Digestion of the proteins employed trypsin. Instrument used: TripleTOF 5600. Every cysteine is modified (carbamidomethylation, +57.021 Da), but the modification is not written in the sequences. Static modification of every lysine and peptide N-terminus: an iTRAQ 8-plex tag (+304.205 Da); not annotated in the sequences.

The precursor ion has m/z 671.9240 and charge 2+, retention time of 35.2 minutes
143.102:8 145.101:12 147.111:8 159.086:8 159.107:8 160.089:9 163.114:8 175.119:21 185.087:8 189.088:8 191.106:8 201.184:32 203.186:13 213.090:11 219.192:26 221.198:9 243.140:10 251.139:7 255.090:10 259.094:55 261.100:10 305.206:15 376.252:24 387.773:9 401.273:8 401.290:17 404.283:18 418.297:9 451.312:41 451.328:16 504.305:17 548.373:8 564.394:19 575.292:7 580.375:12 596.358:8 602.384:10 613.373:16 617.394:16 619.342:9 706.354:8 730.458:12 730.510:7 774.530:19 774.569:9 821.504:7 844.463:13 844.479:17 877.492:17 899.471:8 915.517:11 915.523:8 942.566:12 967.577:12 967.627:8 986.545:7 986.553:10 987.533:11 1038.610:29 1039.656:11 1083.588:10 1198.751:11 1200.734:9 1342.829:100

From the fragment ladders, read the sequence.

Precursor record: m/z 671.9240 | charge 2+ | neutral mass 1341.833 Da.

y series | from C-terminus | start H2O + H+ (19.018):
y1 175.119: +156.101 = R
y3 401.290: +226.171 = maybe L/I + L/I
y5 613.373: +212.083 = a gap that may be D + P (this step gives no order)
From the last y ion up to MH+: 729.47 = a gap that this step does not resolve

The b-ion series, read from the N-terminus, with a start of 1.007 (one proton):
b1 376.252: +375.245 = A with the terminal +304.21
b2 504.305: +128.053 = Q
b3 617.394: +113.089 = L/I
b? 942.566: +325.172 = a gap that this step does not resolve
Interval from the last b ion to the full peptide (MH+ less H2O): 382.26 = a gap that this step does not resolve

Given the precursor mass, the b ion at 617.394 and the y ion at 613.373 break bonds that are 113.08 apart: L/I

These singly charged ions give only part of the sequence: AQLL<212.083><226.171>R. L is written for L/I.

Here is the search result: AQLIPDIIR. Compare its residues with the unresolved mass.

- PD: calculated 212.080, observed 212.083
- II: calculated 226.168, observed 226.171
The whole peptide comes to 1341.829 Da, against 1341.833 measured.

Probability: 95%
Labelled peaks:
175.119	y1
401.290	y3
613.373	y5
967.577	y8
376.252	b1
504.305	b2
617.394	b3
942.566	b6
1038.610	b7-NH3